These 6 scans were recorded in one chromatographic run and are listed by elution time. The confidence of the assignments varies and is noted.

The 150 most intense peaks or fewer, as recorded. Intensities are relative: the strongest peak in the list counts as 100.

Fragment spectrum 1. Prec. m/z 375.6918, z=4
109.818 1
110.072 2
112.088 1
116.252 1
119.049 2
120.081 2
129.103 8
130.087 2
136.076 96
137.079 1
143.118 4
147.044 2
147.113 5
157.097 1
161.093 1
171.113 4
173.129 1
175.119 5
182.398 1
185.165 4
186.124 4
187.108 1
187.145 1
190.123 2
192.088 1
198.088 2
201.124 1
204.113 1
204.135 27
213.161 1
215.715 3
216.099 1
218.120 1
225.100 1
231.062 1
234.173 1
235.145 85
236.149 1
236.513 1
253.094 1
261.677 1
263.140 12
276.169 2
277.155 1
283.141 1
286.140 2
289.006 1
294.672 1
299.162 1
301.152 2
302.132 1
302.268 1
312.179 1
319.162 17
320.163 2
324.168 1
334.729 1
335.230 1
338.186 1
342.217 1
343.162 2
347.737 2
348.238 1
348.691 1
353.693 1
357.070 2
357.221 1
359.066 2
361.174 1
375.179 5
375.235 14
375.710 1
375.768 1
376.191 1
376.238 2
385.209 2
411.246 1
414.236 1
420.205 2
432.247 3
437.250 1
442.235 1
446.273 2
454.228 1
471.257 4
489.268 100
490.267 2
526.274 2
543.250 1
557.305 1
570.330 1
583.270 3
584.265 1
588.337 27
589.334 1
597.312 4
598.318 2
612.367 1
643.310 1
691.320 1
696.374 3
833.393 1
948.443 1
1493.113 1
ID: ITSLHDHIYAC[Propionamide]R, 0.40
Peak assignments: 110.07 (imm H), 112.09 (imm R-NH3), 136.08 (imm Y), 137.08 (imm Y isotope), 175.12 (y1), 187.15 (a2), 338.19 (internal SLH), 420.21 (y3), 543.25 (y8++), 583.27 (y4), 643.31 (y10++), 948.44 (y7)

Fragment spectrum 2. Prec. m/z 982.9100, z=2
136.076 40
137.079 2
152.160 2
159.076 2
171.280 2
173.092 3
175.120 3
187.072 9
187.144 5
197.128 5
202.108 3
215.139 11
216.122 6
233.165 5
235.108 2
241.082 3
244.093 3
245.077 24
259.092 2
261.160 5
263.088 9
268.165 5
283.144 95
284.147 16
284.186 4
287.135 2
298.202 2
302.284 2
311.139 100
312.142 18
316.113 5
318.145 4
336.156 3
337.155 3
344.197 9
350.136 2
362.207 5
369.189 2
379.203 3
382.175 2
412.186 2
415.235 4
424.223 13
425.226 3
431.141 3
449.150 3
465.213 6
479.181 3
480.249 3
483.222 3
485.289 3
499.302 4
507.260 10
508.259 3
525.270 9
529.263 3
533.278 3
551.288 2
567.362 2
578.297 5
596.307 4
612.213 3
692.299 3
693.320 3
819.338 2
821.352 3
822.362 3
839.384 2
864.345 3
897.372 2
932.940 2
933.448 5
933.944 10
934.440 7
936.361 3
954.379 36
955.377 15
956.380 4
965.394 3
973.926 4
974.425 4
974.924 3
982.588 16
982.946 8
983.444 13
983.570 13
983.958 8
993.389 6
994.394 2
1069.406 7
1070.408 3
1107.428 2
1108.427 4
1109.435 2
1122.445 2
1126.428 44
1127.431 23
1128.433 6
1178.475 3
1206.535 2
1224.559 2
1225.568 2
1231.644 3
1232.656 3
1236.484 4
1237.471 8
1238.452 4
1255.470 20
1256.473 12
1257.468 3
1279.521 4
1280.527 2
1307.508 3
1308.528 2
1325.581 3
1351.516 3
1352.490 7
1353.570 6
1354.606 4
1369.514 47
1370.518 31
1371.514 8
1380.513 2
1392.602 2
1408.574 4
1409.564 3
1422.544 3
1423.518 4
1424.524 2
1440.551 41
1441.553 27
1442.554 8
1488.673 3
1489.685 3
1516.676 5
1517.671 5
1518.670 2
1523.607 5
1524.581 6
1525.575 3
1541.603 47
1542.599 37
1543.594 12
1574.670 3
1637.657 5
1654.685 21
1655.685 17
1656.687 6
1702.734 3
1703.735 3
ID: YFLTANEGDGREYGEED, 0.99
Mods: none
Error: -0.9 ppm
Bonds covered: 12 of 16
Order not shown by the fragments: Y1-F2, G10-R11, G14-E15, E16-D17
Peak assignments: 136.08 (imm Y), 137.08 (imm Y isotope), 159.08 (internal EG-CO), 173.09 (internal TA), 187.07 (internal EG), 187.14 (internal LT-CO), 197.13 (internal LT-H2O), 215.14 (internal LT), 233.17 (internal FL-CO), 241.08 (internal EE-H2O), 244.09 (internal NE), 245.08 (y2-H2O), 259.09 (internal EE), 261.16 (internal FL), 263.09 (y2), 283.14 (a2), 284.15 (a2 isotope), 287.14 (internal TAN), 311.14 (b2), 312.14 (b2 isotope), 316.11 (internal GEE), 344.20 (internal FLT-H2O), 350.14 (internal EYG), 362.21 (internal FLT), 424.22 (b3), 425.23 (b3 isotope), 431.14 (y4-H2O), 449.15 (y4), 507.26 (b4-H2O), 508.26 (b4-H2O isotope), 525.27 (b4), 578.30 (b5-H2O), 596.31 (b5), 612.21 (y5), 693.32 (b6-NH3), 819.34 (y15-NH3++), 936.36 (y8-H2O), 954.38 (y8), 955.38 (y8 isotope), 956.38 (y8 2nd isotope), 1069.41 (y9), 1070.41 (y9 isotope), 1108.43 (y10-H2O), 1109.44 (y10-H2O isotope), 1126.43 (y10), 1127.43 (y10 isotope), 1128.43 (y10 2nd isotope), 1224.56 (b11), 1225.57 (b11 isotope), 1237.47 (y11-H2O), 1238.45 (y11-NH3), 1255.47 (y11), 1256.47 (y11 isotope), 1257.47 (y11 2nd isotope), 1352.49 (y12-NH3), 1369.51 (y12), 1370.52 (y12 isotope), 1371.51 (y12 2nd isotope), 1422.54 (y13-H2O), 1423.52 (y13-NH3), 1424.52 (y13-NH3 isotope), 1440.55 (y13), 1441.55 (y13 isotope), 1442.55 (y13 2nd isotope), 1488.67 (a13), 1489.69 (a13 isotope), 1516.68 (b13), 1517.67 (b13 isotope), 1518.67 (b13 2nd isotope), 1524.58 (y14-NH3), 1525.58 (y14-NH3 isotope), 1541.60 (y14), 1542.60 (y14 isotope), 1543.59 (y14 2nd isotope), 1637.66 (y15-NH3), 1654.69 (y15), 1655.69 (y15 isotope), 1656.69 (y15 2nd isotope), 1702.73 (b15), 1703.74 (b15 isotope)

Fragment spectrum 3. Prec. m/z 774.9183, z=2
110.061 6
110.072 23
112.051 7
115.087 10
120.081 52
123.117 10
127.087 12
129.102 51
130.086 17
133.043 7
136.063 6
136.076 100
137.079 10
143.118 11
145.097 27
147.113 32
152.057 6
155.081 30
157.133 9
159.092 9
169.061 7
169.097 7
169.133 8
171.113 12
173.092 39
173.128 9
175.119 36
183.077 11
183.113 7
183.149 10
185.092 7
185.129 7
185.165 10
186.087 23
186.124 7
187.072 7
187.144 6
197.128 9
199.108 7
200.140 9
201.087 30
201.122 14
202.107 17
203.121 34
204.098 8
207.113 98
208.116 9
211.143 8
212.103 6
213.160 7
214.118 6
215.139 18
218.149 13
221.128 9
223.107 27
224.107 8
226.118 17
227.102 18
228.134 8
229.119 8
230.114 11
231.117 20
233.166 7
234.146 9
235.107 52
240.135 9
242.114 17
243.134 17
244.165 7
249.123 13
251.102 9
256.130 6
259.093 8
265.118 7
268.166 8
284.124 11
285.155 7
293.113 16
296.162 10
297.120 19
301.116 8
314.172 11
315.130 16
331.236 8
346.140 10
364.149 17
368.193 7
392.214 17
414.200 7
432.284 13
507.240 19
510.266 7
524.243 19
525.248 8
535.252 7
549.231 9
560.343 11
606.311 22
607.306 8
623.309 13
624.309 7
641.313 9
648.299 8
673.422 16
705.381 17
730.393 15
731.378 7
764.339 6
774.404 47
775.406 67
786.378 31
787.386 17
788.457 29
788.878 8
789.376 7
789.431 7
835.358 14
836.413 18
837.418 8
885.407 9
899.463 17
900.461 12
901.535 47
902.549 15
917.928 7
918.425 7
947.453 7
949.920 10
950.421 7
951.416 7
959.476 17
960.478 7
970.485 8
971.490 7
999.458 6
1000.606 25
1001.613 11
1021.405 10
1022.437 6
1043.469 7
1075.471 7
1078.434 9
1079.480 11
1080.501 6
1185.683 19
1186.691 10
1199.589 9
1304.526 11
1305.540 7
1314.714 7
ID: SFEGQVIDIQTLAK, 0.99
Mods: none
Error: +1.6 ppm
Bonds covered: 11 of 13
Order not shown by the fragments: S1-F2, G4-Q5
Peak assignments: 120.08 (imm F), 129.10 (y1-H2O), 130.09 (y1-NH3), 147.11 (y1), 200.14 (y2-H2O), 201.12 (y2-NH3), 207.11 (a2), 208.12 (a2 isotope), 218.15 (y2), 235.11 (b2), 285.16 (internal GQV), 297.12 (internal EGQ-H2O), 315.13 (internal EGQ), 331.24 (y3), 346.14 (b3-H2O), 364.15 (b3), 414.20 (internal EGQV), 432.28 (y4), 549.23 (b5), 560.34 (y5), 648.30 (b6), 673.42 (y6), 788.46 (y7), 901.54 (y8), 1000.61 (y9), 1001.61 (y9 isotope), 1185.68 (y11), 1186.69 (y11 isotope), 1314.71 (y12)

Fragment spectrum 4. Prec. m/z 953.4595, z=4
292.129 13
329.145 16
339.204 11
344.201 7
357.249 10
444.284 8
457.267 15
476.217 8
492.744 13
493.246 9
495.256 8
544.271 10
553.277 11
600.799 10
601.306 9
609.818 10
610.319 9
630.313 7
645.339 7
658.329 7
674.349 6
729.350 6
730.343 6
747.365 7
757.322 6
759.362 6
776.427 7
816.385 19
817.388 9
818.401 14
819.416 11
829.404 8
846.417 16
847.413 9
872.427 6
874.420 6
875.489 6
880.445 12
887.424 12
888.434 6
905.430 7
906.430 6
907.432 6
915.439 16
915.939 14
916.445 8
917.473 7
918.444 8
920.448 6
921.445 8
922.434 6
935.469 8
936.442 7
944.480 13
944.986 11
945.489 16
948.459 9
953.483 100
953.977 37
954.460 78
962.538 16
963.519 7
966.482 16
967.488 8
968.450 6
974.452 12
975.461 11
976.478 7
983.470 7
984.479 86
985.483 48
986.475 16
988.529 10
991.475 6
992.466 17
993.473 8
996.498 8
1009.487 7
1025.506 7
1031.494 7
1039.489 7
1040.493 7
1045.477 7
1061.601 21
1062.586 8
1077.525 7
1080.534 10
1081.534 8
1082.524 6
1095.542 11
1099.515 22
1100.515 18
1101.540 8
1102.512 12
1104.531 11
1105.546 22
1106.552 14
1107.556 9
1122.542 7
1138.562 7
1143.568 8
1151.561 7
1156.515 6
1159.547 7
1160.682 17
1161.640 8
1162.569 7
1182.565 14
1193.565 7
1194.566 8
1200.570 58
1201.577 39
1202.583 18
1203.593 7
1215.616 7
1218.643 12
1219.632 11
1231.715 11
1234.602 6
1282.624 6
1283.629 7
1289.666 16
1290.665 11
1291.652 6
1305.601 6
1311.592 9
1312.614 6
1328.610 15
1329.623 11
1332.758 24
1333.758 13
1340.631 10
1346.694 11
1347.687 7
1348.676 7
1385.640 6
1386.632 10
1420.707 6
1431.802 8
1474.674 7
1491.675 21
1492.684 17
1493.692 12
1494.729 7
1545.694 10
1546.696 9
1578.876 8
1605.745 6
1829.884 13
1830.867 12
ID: GGM[Oxidation]RPFGVSSILAGFSQDGTPQIYQTDPAGTYSAW[Trp->Kynurenin]K, 0.80; else GGMRP[Oxidation]FGVSSILAGFSQDGTPQIYQTDPAGTYSAW[Trp->Kynurenin]K, 0.05
Same sequence; the site is what is uncertain.
Peak assignments for the leading candidate: 292.13 (internal YQ), 339.20 (internal PQI), 492.74 (y9++), 493.25 (y9++ isotope), 495.26 (y4), 544.27 (b11-H2O++), 553.28 (b11++), 609.82 (b12++), 610.32 (b12++ isotope), 645.34 (b13++), 658.33 (y5), 759.36 (y6), 816.39 (y7), 817.39 (y7 isotope), 818.40 (b8), 846.42 (b17-NH3++), 887.42 (y8), 888.43 (y8 isotope), 905.43 (b9), 906.43 (b9 isotope), 907.43 (b9 2nd isotope), 915.44 (y16++), 915.94 (y16++ isotope), 916.45 (y16++ 2nd isotope), 966.48 (y9-H2O), 967.49 (y9-H2O isotope), 974.45 (b10-H2O), 975.46 (b10-H2O isotope), 984.48 (y9), 985.48 (y9 isotope), 991.48 (b20++), 992.47 (b10), 993.47 (b10 isotope), 1031.49 (b21-NH3++), 1099.52 (y10), 1100.52 (y10 isotope), 1105.55 (b11), 1106.55 (b11 isotope), 1107.56 (b11 2nd isotope), 1151.56 (b23-H2O++), 1159.55 (y21++), 1200.57 (y11), 1201.58 (y11 isotope), 1202.58 (y11 2nd isotope), 1203.59 (y11 3rd isotope), 1218.64 (b12), 1289.67 (b13), 1290.67 (b13 isotope), 1311.59 (y12-NH3), 1328.61 (y12), 1329.62 (y12 isotope), 1346.69 (b14), 1347.69 (b14 isotope), 1474.67 (y13-NH3), 1491.68 (y13), 1492.68 (y13 isotope), 1493.69 (y13 2nd isotope), 1829.88 (y16)

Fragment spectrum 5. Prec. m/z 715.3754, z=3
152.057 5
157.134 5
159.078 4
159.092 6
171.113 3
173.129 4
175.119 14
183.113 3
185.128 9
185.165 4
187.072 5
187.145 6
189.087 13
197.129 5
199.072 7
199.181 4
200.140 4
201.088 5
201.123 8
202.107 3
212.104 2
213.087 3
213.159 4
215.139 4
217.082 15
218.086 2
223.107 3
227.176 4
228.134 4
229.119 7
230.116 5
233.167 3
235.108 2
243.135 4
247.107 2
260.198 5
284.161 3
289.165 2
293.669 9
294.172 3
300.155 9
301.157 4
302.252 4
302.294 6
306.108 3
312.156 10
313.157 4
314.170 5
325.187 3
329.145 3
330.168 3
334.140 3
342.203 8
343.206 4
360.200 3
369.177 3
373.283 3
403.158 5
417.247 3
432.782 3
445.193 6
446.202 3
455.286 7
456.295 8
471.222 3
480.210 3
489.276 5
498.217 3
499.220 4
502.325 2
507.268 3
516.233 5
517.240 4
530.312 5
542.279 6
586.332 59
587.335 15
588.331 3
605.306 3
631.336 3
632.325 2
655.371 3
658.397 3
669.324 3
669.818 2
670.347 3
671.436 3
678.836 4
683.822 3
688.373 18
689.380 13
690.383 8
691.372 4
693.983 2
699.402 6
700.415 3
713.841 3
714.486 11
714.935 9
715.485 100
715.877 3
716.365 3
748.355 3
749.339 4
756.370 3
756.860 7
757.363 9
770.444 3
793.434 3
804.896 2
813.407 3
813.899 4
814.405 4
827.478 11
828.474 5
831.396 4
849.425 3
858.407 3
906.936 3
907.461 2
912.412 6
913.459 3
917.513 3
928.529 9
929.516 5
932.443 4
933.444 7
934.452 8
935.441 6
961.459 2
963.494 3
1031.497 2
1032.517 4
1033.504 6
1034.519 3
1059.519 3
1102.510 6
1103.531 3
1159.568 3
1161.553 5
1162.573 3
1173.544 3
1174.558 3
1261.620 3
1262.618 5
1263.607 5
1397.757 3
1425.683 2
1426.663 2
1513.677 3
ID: LAELDLSMNDLTGAIPGGLSR selected as M+1, 0.99
Mods: none
Bonds covered: 12 of 20
Order not shown by the fragments: L1-A2, L4-D5, S7-D10, G17-S20
Peak assignments: 157.13 (a2), 175.12 (y1), 185.13 (b2), 212.10 (internal PGG), 228.13 (internal GGL), 293.67 (y6++), 294.17 (y6++ isotope), 312.16 (internal DLT-H2O), 313.16 (internal DLT-H2O isotope), 314.17 (b3), 325.19 (internal IPGG), 330.17 (internal DLT), 342.20 (internal LDL), 343.21 (internal LDL isotope), 489.28 (y5), 542.28 (b5), 586.33 (y6), 587.34 (y6 isotope), 655.37 (b6), 699.40 (y7), 770.44 (y8), 827.48 (y9), 928.53 (y10), 1102.51 (b10), 1426.66 (b14-H2O)

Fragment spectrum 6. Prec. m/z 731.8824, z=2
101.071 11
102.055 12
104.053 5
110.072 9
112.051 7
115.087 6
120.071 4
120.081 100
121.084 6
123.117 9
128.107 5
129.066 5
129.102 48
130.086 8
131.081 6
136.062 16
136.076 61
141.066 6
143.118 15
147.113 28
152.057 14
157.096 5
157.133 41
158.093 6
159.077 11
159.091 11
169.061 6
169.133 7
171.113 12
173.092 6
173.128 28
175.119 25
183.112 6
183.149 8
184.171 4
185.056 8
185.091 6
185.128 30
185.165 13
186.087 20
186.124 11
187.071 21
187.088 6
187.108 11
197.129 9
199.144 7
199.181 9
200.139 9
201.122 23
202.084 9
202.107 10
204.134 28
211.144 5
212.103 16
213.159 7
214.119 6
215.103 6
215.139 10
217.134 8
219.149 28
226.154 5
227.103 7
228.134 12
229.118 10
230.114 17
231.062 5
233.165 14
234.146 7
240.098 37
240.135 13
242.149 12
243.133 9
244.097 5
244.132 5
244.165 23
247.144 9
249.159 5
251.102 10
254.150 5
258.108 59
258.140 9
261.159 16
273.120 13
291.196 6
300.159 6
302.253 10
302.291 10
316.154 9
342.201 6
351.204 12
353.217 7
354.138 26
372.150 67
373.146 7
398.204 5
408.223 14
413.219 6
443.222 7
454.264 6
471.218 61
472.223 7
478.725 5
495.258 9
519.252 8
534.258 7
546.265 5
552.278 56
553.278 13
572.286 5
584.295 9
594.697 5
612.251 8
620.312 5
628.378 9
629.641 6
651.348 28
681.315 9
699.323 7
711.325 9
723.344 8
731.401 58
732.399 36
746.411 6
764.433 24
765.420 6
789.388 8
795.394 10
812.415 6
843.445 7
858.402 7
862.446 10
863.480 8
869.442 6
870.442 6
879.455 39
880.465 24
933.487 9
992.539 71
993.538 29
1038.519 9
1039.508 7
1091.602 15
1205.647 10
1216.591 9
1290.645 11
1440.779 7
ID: [Formyl]-ASANVLDLVGSGFGK, 0.80; else AS[Formyl]ANVLDLVGSGFGK, 0.05
Same sequence; the site is what is uncertain.
Peak assignments for the leading candidate: 120.08 (imm F), 121.08 (imm F isotope), 129.10 (y1-H2O), 130.09 (y1-NH3), 147.11 (y1), 157.10 (internal VG), 158.09 (internal AN-CO), 159.08 (a2), 169.06 (b2-H2O), 185.17 (internal VL-CO), 186.09 (internal AN), 186.12 (y2-H2O), 187.07 (b2), 187.11 (y2-NH3), 201.12 (internal LD-CO), 202.08 (internal GSG), 204.13 (y2), 213.16 (internal VL), 214.12 (internal NV), 229.12 (internal LD), 230.11 (a3), 240.10 (b3-H2O), 258.11 (b3), 273.12 (internal SAN), 342.20 (internal LDL), 351.20 (y3), 354.14 (b4-H2O), 372.15 (b4), 408.22 (y4), 443.22 (a5), 471.22 (b5), 472.22 (b5 isotope), 495.26 (y5), 534.26 (y6-H2O), 552.28 (y6), 553.28 (y6 isotope), 584.30 (b6), 651.35 (y7), 681.32 (b7-H2O), 699.32 (b7), 746.41 (y8-H2O), 764.43 (y8), 795.39 (b8-NH3), 812.42 (b8), 879.46 (y9), 880.47 (y9 isotope), 992.54 (y10), 993.54 (y10 isotope), 1038.52 (b11-NH3), 1091.60 (y11), 1205.65 (y12)

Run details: The sample comes from Ectocarpus siliculosus. Sample conditions: strain: Ec32; material: histones from isolated nuclei; extract: acid-extracted histones, SDS-PAGE gel band, protease digest. The enzyme used for digestion was trypsin. Spectra were recorded on Q Exactive HF-X using HCD fragmentation.